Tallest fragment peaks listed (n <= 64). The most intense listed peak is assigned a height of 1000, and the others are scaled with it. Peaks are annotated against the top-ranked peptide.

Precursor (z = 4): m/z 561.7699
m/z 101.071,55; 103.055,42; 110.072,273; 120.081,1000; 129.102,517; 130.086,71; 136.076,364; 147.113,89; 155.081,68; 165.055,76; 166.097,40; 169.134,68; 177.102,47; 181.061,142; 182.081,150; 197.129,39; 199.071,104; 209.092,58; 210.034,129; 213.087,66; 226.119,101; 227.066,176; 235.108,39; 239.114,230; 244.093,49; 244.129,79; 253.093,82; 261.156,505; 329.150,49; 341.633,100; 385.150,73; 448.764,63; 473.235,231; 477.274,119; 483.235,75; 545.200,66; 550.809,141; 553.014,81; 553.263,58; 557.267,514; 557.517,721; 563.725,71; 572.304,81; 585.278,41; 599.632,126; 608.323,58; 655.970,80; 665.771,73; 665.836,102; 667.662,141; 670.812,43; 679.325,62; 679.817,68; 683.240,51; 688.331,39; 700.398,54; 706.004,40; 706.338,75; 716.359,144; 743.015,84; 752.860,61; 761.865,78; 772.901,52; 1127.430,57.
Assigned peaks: {"101.071": "a1", "110.072": "Imm-H", "120.081": "Imm-F", "129.102": "y1-H2O", "130.086": "y1-NH3", "147.113": "y1", "155.081": "int. GP", "169.134": "int. PV-CO", "197.129": "int. PV", "213.087": "int. PD", "227.066": "b2-NH3", "244.093": "b2", "244.129": "y2-NH3", "253.093": "int. DH", "261.156": "y2", "341.633": "b6-H2O 2+", "448.764": "y8 2+", "473.235": "y4", "477.274": "y9 2+", "545.200": "b5-H2O", "550.809": "y10 2+", "557.267": "prec-H2O 4+", "557.517": "prec-NH3 4+", "563.725": "b10-H2O 2+", "572.304": "y5", "599.632": "y16 3+", "608.323": "y11 2+", "665.771": "b12-H2O 2+", "665.836": "y12 2+", "667.662": "y18 3+", "683.240": "b6-NH3", "700.398": "y6", "706.004": "y19 3+", "706.338": "y19 3+ M+1", "716.359": "y13 2+", "772.901": "y14 2+", "1127.430": "b10-NH3"}
Candidate: QDGFDHLTDDFGPVKVPDNK
Probability: 99%
Elemental formula: C99H146N26O34 | Calculated monoisotopic mass: 2243.0495 Da | Precursor error: +0.5 ppm | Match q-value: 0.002 | Source protein: Signal peptidase I S (sipS, P28628) | Taxon: Bacillus subtilis | Precursor neutral mass: 2243.050 Da

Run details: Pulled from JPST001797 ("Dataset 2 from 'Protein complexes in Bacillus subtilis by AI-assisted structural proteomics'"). Sample species: Bacillus subtilis subsp. subtilis str. 168. Whole-cell crosslinking mass spectrometry maps protein-protein interactions in Bacillus subtilis. Cells were crosslinked in suspension with the cleavable crosslinker DSSO, lysed, and this dataset covers the cell debris (insoluble) proteome, digested, enriched and fractionated by strong cation exchange and peptide size exclusion chromatography. Interactions were used to validate AlphaFold-Multimer structural models. Experimental condition: strain: 168; material: cell debris (insoluble fraction); treatment: in-cell crosslinking with DSSO; fraction: SCX 09. Enzyme: trypsin. Instrument for these spectra: Q Exactive HF.